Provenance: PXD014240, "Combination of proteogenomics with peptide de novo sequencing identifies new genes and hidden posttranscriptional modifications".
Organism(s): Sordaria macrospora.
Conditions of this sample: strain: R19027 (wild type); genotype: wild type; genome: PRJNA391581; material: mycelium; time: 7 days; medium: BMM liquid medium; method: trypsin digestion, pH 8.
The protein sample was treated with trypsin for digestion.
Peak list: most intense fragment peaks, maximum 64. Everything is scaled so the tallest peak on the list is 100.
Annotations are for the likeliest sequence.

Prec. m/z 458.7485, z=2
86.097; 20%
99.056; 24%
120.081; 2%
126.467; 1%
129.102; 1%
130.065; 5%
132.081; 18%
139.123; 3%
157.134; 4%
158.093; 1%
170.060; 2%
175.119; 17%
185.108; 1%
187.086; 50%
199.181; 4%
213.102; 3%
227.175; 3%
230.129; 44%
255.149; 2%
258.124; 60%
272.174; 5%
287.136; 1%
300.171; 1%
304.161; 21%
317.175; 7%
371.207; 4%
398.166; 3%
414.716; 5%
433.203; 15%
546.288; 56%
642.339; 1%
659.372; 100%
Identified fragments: 659.37 (y_5), 258.12 (b_2), 546.29 (y_4), 230.13 (a_2), 304.16 (y_2), 86.10 (L/I immonium), 175.12 (y_1), 433.20 (y_3), 414.72 (y_6-17^2), 272.17 (WL-28 internal), 371.21 (b_3), 199.18 (LL-28 internal), 227.18 (LL internal), 642.34 (y_5-17), 158.09 (y_1-17), 287.14 (y_2-17), 300.17 (WL internal)
Candidates:
#1 AWLLEER: 99%
Mods: none | Calculated mass: 915.4814 Da | From protein: Prion-inhibition and propagation HeLo domain-containing protein (SMACR_03871, A0A8S8ZK48) | Protein positions: 862-868 | Precursor neutral mass: 915.482 Da